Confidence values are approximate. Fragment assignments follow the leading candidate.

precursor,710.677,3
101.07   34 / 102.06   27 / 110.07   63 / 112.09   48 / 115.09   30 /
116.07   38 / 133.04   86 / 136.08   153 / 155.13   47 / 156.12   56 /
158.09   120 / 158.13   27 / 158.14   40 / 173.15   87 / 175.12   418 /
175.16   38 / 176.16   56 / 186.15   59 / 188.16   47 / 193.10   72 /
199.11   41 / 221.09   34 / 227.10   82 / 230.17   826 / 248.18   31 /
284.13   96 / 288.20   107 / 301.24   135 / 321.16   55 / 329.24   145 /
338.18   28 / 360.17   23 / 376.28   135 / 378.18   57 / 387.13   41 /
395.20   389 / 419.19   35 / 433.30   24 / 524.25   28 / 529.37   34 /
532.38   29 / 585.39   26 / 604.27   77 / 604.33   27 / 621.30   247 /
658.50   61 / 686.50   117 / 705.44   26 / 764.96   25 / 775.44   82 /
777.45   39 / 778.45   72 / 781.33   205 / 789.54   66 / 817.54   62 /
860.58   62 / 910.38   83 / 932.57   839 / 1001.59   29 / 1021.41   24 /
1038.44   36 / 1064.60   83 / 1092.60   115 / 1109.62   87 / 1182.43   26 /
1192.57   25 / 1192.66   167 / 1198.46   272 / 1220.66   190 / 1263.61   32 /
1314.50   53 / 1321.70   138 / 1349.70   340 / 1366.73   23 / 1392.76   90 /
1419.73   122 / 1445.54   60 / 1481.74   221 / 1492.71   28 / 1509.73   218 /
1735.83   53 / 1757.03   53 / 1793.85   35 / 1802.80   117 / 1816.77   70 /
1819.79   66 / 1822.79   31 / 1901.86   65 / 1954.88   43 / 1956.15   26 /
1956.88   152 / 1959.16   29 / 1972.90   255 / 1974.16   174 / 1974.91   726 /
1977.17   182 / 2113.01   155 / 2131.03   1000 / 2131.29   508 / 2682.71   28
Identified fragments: 101.07 imm. Q | 102.06 imm. E | 112.09 imm. R-NH3 | 133.04 imm. C(cam) | 136.08 imm. Y | 158.09 y1-NH3 | 175.12 y1 | 230.17 whole tag | 284.13 int. PEG | 301.24 a1 | 321.16 y2-NH3 | 329.24 b1 | 338.18 y2 | 378.18 y3-NH3 | 387.13 int. EC(cam)P | 395.20 y3 | 524.25 y4 | 604.27 y5-NH3 | 604.33 int. K(tmt)MD | 621.30 y5 | 658.50 a2 | 686.50 b2 | 781.33 y6 | 789.54 a3 | 817.54 b3 | 910.38 y7 | 932.57 b4 | 1021.41 y8-NH3 | 1038.44 y8 | 1064.60 a5 | 1092.60 b5 | 1192.66 a6 | 1198.46 y9 | 1220.66 b6 | 1321.70 a7 | 1349.70 b7 | 1481.74 a8 | 1492.71 b8-NH3 | 1509.73 b8 | 1735.83 b10
Best hit: (tmt)-VK(tmt)MDC(cam)QEC(cam)PEGYR (high)
PTMs: a TMT 6/10/11-plex tag on the N-terminus, a TMT 6/10/11-plex tag on K2, carbamidomethylation on C5 and carbamidomethylation on C8 | Matched intensity: 52% | Organism: Homo sapiens | Neutral mass: 2129.009 Da | Order not shown by the fragments: none

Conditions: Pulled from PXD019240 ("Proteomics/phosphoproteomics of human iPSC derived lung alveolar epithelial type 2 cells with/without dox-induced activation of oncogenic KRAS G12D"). The sample comes from Homo sapiens. Conditions of this sample: strain: iPSC line with NKX2-1 GFP and SFTPC tdTomato reporters; material: iPSC-derived alveolar epithelial type 2 cells; genotype: doxycycline-inducible KRAS G12D in AAVS1; extract: whole proteome; tmt mix: doxycycline vs vehicle. The proteins underwent trypsin digestion. Tandem mass spectra were obtained on Q Exactive HF-X. Fragment m/z values are singly charged equivalents where a charge could be assigned, and as recorded otherwise.